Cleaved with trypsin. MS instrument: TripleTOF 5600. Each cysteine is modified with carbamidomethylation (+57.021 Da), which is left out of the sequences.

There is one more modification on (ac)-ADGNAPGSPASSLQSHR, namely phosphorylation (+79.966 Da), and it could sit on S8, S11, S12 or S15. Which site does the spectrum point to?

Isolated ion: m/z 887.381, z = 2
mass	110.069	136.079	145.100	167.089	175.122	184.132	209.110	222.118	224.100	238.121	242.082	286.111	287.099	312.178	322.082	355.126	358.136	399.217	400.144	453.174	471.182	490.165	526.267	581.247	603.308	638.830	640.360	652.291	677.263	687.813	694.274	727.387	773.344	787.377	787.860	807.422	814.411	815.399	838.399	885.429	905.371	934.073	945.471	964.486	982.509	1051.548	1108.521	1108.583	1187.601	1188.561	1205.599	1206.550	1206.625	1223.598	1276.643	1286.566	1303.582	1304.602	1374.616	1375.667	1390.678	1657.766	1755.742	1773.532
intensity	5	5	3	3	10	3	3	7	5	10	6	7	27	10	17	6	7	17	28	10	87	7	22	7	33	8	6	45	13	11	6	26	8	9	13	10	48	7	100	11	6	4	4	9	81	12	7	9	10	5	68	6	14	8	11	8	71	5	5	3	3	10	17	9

Result: site S8, (ac)-ADGNAPGS(ph)PASSLQSHR. y7 at 814.411 and y9 at 982.509 will fit S8 but will not fit S11. Judged by y6 at 727.387, y7 at 814.411 and y9 at 982.509, the fit is to S8 and not to S12. Ion evidence (y6 at 727.387, y7 at 814.411 and y9 at 982.509) fits S8, not S15.

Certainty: very high
Peaks accounted for:
175.12  y1
312.18  y2
399.22  y3
640.36  y5
727.39  y6
814.41  y7
982.51  y9
1206.55  y11
1303.58  y12
652.29  y12²⁺
1374.62  y13
687.81  y13²⁺
773.34  y15²⁺
400.14  b4
471.18  b5
964.49  y9-H2O
1051.55  y10-H3PO4
526.27  y10-H3PO4²⁺
1205.60  y12-H3PO4
1286.57  y12-NH3
603.31  y12-H3PO4²⁺
1276.64  y13-H3PO4
638.83  y13-H3PO4²⁺
1390.68  y14-H3PO4
453.17  b5-H2O
694.27  b8-H3PO4
838.40  precursor-H3PO4²⁺
287.10  internal DGN
322.08  internal PGS(ph)
358.14  internal DGNA
110.07  imm H